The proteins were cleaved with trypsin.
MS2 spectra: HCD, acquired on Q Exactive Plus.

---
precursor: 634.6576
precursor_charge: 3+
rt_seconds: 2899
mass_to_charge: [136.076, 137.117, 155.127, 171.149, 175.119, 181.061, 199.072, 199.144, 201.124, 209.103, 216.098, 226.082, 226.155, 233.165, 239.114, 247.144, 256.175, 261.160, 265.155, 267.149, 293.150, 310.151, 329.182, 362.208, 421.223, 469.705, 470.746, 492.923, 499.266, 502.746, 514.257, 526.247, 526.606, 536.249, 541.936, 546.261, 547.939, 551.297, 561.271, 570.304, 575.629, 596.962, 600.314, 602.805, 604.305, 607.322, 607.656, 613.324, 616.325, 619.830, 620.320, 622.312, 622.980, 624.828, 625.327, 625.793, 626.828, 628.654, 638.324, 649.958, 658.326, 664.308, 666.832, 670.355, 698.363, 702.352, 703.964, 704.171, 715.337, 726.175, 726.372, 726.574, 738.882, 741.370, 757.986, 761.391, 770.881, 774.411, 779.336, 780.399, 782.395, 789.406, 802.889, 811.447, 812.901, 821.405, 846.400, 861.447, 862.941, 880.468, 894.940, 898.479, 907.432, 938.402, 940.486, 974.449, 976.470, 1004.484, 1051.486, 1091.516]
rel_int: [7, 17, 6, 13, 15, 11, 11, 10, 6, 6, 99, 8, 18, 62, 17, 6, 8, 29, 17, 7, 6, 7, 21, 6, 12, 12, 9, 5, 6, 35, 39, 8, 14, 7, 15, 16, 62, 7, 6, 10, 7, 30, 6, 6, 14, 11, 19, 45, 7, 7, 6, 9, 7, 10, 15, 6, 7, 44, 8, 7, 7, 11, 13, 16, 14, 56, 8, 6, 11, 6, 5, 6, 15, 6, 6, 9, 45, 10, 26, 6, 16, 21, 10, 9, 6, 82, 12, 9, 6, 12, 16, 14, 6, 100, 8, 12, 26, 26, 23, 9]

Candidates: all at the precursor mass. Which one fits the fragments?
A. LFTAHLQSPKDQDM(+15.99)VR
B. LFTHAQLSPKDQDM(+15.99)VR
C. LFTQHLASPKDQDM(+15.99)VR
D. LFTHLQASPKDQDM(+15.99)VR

Candidate B.

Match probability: 0.99
Matched peaks: [(175.119, "y1"), (421.223, "y3"), (536.249, "y4"), (664.308, "y5"), (779.336, "y6"), (907.432, "y7"), (1004.484, "y8"), (502.746, "y8++"), (1091.516, "y9"), (546.261, "y9++"), (602.805, "y10++"), (666.832, "y11++"), (702.352, "y12++"), (770.881, "y13++"), (514.257, "y13+++"), (821.405, "y14++"), (547.939, "y14+++"), (894.940, "y15++"), (596.962, "y15+++"), (261.160, "b2"), (362.208, "b3"), (499.266, "b4"), (570.304, "b5"), (698.363, "b6"), (811.447, "b7"), (898.479, "b8"), (619.830, "b11++"), (741.370, "b13++"), (256.175, "y2-H2O"), (600.314, "y5-CH4SO"), (715.337, "y6-CH4SO"), (940.486, "y8-CH4SO"), (470.746, "y8-CH4SO++"), (658.326, "y11-NH3++"), (670.355, "y12-CH4SO++"), (738.882, "y13-CH4SO++"), (789.406, "y14-CH4SO++"), (862.941, "y15-CH4SO++"), (880.468, "b8-H2O"), (233.165, "a2"), (613.324, "parent-CH4SO+++"), (628.654, "parent-H2O+++"), (310.151, "int(THA)"), (329.182, "int(QLS)")]